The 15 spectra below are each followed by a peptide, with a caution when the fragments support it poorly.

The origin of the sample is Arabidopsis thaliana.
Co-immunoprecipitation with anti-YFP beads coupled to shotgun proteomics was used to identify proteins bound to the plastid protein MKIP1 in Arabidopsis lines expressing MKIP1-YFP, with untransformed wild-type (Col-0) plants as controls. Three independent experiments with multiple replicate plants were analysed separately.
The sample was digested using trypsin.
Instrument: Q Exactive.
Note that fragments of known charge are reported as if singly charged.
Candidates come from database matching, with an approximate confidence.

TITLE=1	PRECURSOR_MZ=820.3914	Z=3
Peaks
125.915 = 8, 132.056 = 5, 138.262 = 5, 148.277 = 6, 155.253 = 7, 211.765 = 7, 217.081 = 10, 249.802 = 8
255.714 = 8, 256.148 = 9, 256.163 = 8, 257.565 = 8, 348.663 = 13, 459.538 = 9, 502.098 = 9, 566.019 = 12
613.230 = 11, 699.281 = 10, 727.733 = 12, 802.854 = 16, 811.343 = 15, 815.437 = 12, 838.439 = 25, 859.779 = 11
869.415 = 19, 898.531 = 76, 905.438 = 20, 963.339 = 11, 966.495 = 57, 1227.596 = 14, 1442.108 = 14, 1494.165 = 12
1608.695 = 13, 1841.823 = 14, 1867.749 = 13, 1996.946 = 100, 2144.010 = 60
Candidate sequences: unassigned

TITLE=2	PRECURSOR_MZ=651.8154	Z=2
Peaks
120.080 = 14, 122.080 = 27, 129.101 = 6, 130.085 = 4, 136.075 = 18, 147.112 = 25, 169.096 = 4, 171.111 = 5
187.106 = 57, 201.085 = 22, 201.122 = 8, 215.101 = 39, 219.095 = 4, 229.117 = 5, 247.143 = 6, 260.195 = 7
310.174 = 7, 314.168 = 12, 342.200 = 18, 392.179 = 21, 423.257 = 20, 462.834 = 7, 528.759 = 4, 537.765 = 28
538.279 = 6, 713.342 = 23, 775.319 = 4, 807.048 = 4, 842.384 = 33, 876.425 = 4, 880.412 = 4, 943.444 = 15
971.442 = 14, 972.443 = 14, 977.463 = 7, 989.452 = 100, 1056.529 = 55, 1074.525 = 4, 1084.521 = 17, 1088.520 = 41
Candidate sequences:
- DVVFEYPVIEA and a sodium ion in place of a proton (+21.982 Da), position not fixed by the fragments - fairly high, 90%
Labelled peaks:
219.095  y2
842.384  y7
989.452  y8
1088.520  y9
215.101  b2
314.168  b3
775.319  b6
971.442  b8
1084.521  b9
201.085  y2-H2O
187.106  a2
943.444  a8
1056.529  a9
247.143  internal VF
342.200  internal VIE
120.080  F immonium
136.075  Y immonium
972.443  b8 M+1

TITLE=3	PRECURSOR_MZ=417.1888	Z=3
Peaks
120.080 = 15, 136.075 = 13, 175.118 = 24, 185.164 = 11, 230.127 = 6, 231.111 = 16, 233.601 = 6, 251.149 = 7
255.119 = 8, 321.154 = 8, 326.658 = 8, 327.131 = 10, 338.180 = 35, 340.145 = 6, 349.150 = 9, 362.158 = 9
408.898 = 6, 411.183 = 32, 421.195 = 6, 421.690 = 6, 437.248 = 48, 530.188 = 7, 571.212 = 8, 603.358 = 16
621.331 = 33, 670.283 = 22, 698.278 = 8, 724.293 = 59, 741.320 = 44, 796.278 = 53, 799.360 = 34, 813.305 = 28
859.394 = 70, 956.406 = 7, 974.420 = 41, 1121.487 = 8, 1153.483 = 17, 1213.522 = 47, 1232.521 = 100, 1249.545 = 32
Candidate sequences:
- QFDGLVDVYR with a calcium ion in place of two protons (+37.947 Da); the site is not settled - fairly high, 90%
Labelled peaks:
175.118  y1
338.180  y2
437.248  y3
859.394  y7
974.420  y8
1121.487  y9
813.305  b7
321.154  y2-NH3
421.195  y7-H2O++
421.690  y7-NH3++
956.406  y8-H2O
796.278  b7-NH3
411.183  precursor-H2O+++
1249.545  precursor
120.080  F immonium
136.075  Y immonium

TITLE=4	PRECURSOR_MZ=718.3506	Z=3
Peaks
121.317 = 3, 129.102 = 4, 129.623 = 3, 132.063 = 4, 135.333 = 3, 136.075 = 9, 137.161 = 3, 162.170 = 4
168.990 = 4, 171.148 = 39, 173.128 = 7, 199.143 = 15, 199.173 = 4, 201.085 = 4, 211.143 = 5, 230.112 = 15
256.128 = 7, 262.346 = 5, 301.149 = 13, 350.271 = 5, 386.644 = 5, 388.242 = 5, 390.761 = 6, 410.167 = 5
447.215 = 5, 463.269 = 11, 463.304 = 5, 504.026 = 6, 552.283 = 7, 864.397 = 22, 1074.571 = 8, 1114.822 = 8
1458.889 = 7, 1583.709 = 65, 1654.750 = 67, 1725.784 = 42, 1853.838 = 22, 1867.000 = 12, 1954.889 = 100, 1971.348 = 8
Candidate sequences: no confident match

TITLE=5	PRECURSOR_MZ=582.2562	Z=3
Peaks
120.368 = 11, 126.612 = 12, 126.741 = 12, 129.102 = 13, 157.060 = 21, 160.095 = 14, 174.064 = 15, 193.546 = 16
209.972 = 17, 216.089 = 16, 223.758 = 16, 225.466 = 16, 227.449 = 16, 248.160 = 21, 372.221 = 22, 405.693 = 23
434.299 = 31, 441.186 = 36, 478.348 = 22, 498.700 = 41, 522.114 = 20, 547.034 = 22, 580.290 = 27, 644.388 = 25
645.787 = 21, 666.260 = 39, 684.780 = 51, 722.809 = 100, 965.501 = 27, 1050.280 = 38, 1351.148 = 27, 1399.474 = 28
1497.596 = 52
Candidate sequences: none found

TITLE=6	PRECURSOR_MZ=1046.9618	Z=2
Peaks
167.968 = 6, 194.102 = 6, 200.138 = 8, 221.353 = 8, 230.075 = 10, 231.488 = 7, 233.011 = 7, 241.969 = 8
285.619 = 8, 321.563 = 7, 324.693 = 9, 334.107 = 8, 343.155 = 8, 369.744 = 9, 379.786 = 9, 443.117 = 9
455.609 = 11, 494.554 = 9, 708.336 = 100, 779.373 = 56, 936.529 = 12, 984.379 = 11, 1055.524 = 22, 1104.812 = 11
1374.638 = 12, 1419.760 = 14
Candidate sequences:
- NLDNMMDGFYIAPAFMDK - fairly high, 90%
PTMs: none | Intensity explained: 54% | Backbone bonds with an ion: 4 of 17 | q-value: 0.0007 | Stretches of unproven order: N1-M6, D7-F9, Y10-I11, P13-K18
Labelled peaks:
708.336  y6
779.373  y7
1055.524  y9
1374.638  y12
200.138  a2
230.075  internal DN

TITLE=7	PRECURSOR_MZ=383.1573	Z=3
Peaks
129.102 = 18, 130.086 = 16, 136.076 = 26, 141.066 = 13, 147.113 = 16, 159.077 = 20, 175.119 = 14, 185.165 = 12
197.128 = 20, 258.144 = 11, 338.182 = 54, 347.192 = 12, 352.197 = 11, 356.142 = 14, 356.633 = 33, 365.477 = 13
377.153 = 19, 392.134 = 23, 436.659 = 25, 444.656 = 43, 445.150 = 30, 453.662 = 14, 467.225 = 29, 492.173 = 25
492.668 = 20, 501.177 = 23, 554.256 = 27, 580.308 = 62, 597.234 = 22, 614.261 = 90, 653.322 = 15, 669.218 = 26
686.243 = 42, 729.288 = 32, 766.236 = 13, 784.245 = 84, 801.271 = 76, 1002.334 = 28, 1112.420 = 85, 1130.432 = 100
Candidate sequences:
- QIGAYDDAEK with a calcium ion in place of two protons (+37.947 Da) (unlocalised) - low, 40%
Labelled peaks:
147.113  y1
347.192  y3
453.662  y8++
686.243  b6
801.271  b7
129.102  y1-H2O
130.086  y1-NH3
258.144  y2-H2O
444.656  y8-H2O++
445.150  y8-NH3++
352.197  b4-H2O
669.218  b6-NH3
784.245  b7-NH3
377.153  precursor-H2O+++
136.076  Y immonium

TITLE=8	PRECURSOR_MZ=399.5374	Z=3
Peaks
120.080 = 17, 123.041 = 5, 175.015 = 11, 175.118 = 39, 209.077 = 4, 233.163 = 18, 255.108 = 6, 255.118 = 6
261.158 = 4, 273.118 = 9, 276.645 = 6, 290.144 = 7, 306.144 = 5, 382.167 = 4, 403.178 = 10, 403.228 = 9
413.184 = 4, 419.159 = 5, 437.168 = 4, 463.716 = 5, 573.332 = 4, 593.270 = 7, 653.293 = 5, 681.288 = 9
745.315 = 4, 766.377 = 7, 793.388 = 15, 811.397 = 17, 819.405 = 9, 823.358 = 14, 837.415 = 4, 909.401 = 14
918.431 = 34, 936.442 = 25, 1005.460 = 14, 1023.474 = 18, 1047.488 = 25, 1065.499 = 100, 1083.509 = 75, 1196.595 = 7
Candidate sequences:
- IFLPDGLLDR with a calcium ion in place of two protons (+37.947 Da) (unlocalised) - fairly high, 90%
Labelled peaks:
175.118  y1
290.144  y2
403.228  y3
573.332  y5
823.358  y7
936.442  y8
1083.509  y9
261.158  b2
681.288  b6
273.118  y2-NH3
403.178  y7-H2O++
918.431  y8-H2O
1065.499  y9-H2O
233.163  a2
653.293  a6
1196.595  precursor
437.168  internal D[Cation:Ca]GLL
120.080  F immonium

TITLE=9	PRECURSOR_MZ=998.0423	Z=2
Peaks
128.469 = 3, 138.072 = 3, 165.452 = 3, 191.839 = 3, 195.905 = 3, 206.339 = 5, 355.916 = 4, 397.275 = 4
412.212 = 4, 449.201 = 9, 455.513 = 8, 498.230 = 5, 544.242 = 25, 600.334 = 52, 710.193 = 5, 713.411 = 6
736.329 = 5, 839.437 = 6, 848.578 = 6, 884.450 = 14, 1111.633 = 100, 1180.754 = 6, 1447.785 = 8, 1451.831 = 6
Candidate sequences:
- PSMLDINLPSITIPNLEK - low, 60%
Labelled peaks:
600.334  y5
713.411  y6
1111.633  y10
1451.831  y13
544.242  b5
884.450  b8

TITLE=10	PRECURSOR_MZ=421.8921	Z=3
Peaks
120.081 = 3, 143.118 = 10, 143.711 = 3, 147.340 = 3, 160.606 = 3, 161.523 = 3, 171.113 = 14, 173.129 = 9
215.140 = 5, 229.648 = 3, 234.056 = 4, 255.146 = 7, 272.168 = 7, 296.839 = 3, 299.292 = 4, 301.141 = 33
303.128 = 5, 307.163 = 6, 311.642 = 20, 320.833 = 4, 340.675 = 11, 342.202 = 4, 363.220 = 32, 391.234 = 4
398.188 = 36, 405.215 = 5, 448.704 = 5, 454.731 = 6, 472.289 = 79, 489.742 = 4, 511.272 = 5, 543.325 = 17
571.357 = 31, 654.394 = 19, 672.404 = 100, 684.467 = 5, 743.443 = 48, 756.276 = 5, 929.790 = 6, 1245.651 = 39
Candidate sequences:
- EIIIDVPLASR + a calcium ion in place of two protons (+37.947 Da) (site open) - very low, 30%
Labelled peaks:
543.325  y5
272.168  y5++
398.188  y7++
454.731  y8++
511.272  y9++
215.140  a2

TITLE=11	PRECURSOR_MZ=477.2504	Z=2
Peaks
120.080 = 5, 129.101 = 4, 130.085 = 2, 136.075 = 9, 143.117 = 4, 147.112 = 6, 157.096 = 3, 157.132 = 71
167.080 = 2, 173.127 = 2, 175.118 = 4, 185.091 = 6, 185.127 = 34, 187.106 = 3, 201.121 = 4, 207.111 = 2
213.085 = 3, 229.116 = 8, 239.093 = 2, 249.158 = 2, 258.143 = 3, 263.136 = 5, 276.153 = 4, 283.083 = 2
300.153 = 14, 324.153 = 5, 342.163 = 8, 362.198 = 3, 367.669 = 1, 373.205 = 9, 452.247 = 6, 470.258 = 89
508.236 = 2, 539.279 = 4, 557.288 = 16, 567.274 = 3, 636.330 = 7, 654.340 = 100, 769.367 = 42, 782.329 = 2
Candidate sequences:
- ALDPSPPEK - high, 99%
PTMs: none | Intensity explained: 89% | Backbone bonds with an ion: 7 of 8 | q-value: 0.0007 | Stretches of unproven order: A1-L2
Labelled peaks:
147.112  y1
276.153  y2
373.205  y3
470.258  y4
557.288  y5
654.340  y6
769.367  y7
185.127  b2
300.153  b3
129.101  y1-H2O
130.085  y1-NH3
258.143  y2-H2O
452.247  y4-H2O
539.279  y5-H2O
636.330  y6-H2O
157.132  a2
157.096  internal PS-CO
167.080  internal PS-H2O
185.091  internal PS
201.121  internal LD-CO
213.085  internal DP
229.116  internal LD
324.153  internal PPE
508.236  internal PSPPE

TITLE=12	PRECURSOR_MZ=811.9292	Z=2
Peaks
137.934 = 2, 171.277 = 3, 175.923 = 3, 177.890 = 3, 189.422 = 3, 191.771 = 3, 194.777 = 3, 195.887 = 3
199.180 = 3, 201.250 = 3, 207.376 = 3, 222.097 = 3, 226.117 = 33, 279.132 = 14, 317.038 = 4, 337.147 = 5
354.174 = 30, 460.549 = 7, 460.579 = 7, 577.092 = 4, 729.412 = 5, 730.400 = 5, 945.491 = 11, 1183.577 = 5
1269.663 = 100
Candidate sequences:
- PQQPQVTDDLVNLR - medium, 80%
Labelled peaks:
729.412  y6
945.491  y8
1269.663  y11
226.117  b2
354.174  b3
337.147  b3-NH3

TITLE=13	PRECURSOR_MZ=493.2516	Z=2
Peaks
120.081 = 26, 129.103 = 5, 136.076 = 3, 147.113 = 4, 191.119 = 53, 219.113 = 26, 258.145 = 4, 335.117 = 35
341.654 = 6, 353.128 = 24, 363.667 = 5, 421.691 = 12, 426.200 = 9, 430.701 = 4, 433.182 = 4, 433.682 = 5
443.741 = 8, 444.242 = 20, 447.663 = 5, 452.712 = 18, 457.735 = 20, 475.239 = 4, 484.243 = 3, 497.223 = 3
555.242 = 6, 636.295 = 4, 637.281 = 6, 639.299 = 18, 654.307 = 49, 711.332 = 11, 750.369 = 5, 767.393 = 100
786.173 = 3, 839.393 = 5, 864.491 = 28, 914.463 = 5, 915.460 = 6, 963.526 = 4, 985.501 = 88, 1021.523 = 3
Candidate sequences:
- AFLVEEQK, carrying a sodium ion in place of a proton (+21.982 Da) at an undetermined site - fairly high, 90%
Labelled peaks:
147.113  y1
426.200  y3
555.242  y4
654.307  y5
767.393  y6
914.463  y7
457.735  y7++
219.113  b2
711.332  b6
839.393  b7
129.103  y1-H2O
258.145  y2-NH3
636.295  y5-H2O
637.281  y5-NH3
750.369  y6-NH3
191.119  a2
484.243  precursor-H2O++
985.501  precursor
120.081  F immonium
915.460  y7 M+1

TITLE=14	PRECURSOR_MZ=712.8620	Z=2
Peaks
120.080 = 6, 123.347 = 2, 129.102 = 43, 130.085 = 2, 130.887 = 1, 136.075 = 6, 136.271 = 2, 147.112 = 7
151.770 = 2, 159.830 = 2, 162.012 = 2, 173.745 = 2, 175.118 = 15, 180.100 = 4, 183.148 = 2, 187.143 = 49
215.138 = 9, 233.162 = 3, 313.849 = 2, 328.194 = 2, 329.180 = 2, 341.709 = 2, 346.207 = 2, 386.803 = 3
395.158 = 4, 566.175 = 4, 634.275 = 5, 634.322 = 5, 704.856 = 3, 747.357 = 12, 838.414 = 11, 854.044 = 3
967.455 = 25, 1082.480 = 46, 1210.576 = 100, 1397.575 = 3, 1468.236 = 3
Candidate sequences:
- TIKDEGFGSLW[Oxidation]R - medium, 70%
Labelled peaks:
175.118  y1
634.322  y5
838.414  y7
967.455  y8
1082.480  y9
1210.576  y10
215.138  b2
187.143  a2
120.080  F immonium

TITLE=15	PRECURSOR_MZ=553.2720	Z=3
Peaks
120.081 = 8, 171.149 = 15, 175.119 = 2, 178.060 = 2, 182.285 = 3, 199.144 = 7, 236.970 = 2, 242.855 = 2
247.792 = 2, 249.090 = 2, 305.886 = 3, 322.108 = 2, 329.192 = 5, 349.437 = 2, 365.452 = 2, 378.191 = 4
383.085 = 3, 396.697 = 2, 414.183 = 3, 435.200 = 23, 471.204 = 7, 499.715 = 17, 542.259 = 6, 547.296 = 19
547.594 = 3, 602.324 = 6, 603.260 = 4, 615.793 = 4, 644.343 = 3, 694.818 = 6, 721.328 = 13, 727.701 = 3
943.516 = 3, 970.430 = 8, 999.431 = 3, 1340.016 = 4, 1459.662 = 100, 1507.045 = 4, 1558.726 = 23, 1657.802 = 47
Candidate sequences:
- VVAALGYDNGIFAPGR, carrying a calcium ion in place of two protons (+37.947 Da) at an undetermined site - low, 40%
Labelled peaks:
175.119  y1
329.192  y3
547.296  y5
694.818  y13++
1459.662  y14
1558.726  y15
199.144  b2
721.328  y14-H2O++
171.149  a2
547.594  precursor-NH3+++
1657.802  precursor
120.081  F immonium